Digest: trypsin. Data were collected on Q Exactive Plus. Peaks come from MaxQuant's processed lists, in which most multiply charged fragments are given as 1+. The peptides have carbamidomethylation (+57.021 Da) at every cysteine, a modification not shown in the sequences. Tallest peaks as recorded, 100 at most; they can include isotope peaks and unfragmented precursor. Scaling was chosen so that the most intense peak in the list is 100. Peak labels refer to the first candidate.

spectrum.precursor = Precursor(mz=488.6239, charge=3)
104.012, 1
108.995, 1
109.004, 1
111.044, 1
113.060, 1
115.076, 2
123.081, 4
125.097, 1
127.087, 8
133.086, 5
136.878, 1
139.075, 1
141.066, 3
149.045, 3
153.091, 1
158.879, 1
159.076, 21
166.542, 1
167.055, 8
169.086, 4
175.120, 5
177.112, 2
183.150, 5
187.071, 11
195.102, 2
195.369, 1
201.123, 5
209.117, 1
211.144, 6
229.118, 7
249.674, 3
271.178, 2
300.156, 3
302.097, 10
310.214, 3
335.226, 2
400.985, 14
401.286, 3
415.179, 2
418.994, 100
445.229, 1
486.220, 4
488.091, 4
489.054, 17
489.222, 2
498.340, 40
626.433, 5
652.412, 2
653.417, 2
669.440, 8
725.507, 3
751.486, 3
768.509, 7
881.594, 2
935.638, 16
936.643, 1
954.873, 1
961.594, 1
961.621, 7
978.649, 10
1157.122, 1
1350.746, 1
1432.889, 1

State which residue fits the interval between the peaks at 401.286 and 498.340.
Between the peaks lies a gap of 97.054, matching proline (P), for which the residue mass is 97.053.

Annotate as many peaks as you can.
y1 +R: 175.120
y3 +LL: 401.286
y4 +P: 498.340
y4²⁺: 249.674
y5 +K(carb): 669.440
y5²⁺: 335.226
y6 +V: 768.509
y7 +L: 881.594
y8 +P: 978.649
b2 +DA: 187.071
b3 +D: 302.097
b4 +L: 415.179
b5 +A: 486.220
y2-NH3: 271.178
y5-NH3: 652.412
y6-NH3: 751.486
y8-NH3: 961.621
a2: 159.076
ADL internal: 300.156
PLV internal: 310.214

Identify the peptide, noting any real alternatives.
DADLAPLVK(carb)PLLR (confidence 90%)

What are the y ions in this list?
y1, y3, y4, y5, y6, y7 and y8.

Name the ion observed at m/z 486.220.
At m/z 486.220 the ion is b5, which denotes the first 5 residues (DADLA), charge 1+.

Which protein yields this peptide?
UDP-N-acetylmuramate--L-alanine ligase (murC, Q9HW02), residues 434 to 446.

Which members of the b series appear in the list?
b2, b3, b4 and b5.